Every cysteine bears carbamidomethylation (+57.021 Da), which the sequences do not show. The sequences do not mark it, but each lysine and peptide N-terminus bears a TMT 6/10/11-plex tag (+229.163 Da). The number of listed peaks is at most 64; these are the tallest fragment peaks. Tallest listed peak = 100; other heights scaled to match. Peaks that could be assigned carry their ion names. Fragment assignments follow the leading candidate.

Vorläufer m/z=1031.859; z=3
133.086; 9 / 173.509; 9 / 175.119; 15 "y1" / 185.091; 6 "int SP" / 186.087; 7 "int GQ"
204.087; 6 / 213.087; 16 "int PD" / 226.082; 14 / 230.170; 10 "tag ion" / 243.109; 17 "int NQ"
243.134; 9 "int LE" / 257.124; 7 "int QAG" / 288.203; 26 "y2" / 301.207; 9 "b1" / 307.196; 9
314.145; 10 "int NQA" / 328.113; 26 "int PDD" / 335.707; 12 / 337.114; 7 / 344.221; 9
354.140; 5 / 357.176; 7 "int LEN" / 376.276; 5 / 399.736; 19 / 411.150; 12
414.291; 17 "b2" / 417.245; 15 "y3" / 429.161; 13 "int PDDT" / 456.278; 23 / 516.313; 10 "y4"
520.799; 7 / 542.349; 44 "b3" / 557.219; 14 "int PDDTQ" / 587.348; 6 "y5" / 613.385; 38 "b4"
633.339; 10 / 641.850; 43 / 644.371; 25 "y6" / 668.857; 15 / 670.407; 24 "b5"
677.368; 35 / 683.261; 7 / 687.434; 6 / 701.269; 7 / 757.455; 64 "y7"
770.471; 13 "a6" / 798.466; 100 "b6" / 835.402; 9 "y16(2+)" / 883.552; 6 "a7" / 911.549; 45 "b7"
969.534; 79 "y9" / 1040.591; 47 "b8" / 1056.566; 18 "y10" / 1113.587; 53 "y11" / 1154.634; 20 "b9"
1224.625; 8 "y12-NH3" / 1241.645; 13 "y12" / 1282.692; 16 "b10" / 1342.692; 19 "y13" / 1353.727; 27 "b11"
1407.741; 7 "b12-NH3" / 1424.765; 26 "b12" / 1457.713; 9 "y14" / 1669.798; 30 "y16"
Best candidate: ALQAGQLENQAAPDDTQGSPDLGAVELR
P(correct): 0.99
Chemical formula: C127[13C]4H214N37[15N]O48; Calculated monoisotopic mass: 3092.5577 Da; Explained intensity: 78%; Cleavages seen: 25 of 27; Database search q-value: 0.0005

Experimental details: Origin (species): Homo sapiens. The sample: material: pituitary tumour tissue; clinical group: non-functioning pituitary tumour; extract: TiO2 phosphopeptide enrichment; tmt channels: non-invasive/non-recurrent (126), invasive (127, 129), recurrent (130); fraction: bRPLC fraction 12. Digest: trypsin. Spectra were recorded on LTQ Orbitrap using HCD fragmentation.